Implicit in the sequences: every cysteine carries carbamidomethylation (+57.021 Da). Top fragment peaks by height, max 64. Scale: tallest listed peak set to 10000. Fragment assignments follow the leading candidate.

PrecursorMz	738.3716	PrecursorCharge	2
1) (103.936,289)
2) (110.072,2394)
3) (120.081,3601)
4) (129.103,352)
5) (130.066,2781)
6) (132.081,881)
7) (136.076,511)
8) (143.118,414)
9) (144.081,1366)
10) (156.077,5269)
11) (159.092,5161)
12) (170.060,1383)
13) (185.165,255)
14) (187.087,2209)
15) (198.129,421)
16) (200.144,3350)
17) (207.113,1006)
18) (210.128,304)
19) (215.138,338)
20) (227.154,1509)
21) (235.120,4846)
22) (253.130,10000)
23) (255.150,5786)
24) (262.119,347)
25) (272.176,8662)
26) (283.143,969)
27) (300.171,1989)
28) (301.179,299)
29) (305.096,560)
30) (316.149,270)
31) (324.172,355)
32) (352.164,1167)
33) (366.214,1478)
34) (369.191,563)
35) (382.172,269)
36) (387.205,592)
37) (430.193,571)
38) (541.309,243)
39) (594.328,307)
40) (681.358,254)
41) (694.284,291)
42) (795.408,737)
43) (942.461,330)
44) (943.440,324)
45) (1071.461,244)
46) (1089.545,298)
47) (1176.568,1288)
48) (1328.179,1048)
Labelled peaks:
y1 156.077
y2 253.130
y3 366.214
y5 594.328
y6 681.358
y7 795.408
y8 942.461
y9 1089.545
y10 1176.568
b2 300.171
b3 387.205
y2-18 235.120
b3-18 369.191
a2 272.176
internal-FN 262.119
internal-SEV 316.149
internal-NSEV 430.193
imm. H 110.072
imm. F 120.081
imm. W 159.092
Peptide matches:
1. WLSFFNSEVLPH (prob. 0.99)
Precursor error: +2.8 ppm; Intensity explained: 63%; Backbone bonds with an ion: 9 of 11; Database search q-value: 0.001; Taxon: Sordaria macrospora; Neutral mass: 1474.729 Da

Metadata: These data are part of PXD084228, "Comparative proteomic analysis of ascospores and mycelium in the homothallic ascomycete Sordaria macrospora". In terms of species, the sample is from Sordaria macrospora. The sample: genotype: wild type; medium: SWG medium. The sample was digested using trypsin. Spectra were acquired by HCD fragmentation; the instrument was Q Exactive HF.